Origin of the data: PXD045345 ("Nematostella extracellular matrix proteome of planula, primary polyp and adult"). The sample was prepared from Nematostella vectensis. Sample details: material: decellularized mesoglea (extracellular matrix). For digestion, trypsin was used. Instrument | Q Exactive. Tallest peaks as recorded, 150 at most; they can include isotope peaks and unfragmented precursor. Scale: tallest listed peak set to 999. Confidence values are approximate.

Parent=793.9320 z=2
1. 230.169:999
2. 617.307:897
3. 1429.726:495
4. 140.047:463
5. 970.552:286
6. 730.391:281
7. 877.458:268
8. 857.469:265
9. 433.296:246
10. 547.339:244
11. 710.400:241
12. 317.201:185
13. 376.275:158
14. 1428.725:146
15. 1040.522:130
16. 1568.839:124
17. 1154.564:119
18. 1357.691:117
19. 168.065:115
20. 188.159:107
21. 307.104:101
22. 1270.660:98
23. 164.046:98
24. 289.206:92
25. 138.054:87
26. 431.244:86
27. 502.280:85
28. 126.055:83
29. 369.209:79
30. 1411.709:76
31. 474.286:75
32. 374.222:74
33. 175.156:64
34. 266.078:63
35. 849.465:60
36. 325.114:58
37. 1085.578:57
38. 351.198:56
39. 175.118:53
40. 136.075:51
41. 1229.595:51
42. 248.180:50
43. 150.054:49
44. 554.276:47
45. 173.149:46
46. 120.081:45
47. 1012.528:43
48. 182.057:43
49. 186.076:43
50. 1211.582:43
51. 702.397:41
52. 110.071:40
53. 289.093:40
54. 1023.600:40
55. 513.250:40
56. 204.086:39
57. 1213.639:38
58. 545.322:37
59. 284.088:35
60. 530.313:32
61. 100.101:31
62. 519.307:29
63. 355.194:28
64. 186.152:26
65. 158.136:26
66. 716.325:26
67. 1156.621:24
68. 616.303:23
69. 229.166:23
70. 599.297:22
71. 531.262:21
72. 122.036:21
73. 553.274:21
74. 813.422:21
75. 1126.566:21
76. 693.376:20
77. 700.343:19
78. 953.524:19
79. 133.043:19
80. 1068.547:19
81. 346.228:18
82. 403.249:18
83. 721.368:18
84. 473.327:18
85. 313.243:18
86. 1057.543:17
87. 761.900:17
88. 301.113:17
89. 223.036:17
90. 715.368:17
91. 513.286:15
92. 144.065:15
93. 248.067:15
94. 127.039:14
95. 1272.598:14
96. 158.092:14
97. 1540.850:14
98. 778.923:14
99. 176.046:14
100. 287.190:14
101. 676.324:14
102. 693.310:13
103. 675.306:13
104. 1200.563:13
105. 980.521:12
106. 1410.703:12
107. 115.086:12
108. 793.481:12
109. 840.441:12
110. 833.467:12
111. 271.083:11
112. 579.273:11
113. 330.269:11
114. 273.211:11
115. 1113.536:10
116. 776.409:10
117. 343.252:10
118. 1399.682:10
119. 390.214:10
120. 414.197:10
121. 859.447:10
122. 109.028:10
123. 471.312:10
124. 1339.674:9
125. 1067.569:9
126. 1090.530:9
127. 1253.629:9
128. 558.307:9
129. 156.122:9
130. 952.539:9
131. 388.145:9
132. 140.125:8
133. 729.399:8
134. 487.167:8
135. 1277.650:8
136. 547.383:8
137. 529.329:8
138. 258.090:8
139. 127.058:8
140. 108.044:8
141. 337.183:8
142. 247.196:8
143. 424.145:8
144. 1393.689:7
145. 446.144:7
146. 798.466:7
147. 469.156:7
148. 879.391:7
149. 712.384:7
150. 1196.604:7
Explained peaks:
376.28: y1
433.30: y2
547.34: y3
710.40: y4
857.47: y5
970.55: y6
1085.58: y7
1156.62: y8
1213.64: y9
1270.66: y10
317.20: b1
374.22: b2
431.24: b3
502.28: b4
617.31: b5
730.39: b6
877.46: b7
1040.52: b8
1154.56: b9
1211.58: b10
529.33: y3-H2O
530.31: y3-NH3
693.38: y4-NH3
840.44: y5-NH3
953.52: y6-NH3
1067.57: y7-H2O
1068.55: y7-NH3
1196.60: y9-NH3
1253.63: y10-NH3
599.30: b5-H2O
712.38: b6-H2O
859.45: b7-H2O
289.21: a1
346.23: a2
403.25: a3
474.29: a4
702.40: a6
849.47: a7
1012.53: a8
1126.57: a9
301.11: int. GGAD
120.08: imm(F)
136.08: imm(Y)
230.17: cleaved tag
Best hit: (tmt)-SGGADIFYNGK(tmt)
Confidence: 99%
Mods: a TMT 6/10/11-plex tag on the N-terminus and a TMT 6/10/11-plex tag on K11; Elemental formula: C66[13C]8H113N15[15N]2O21; Theoretical neutral mass: 1585.8506 Da; Mass error: -0.7 ppm; Cleavages seen: 10 of 10; Taxon: Nematostella vectensis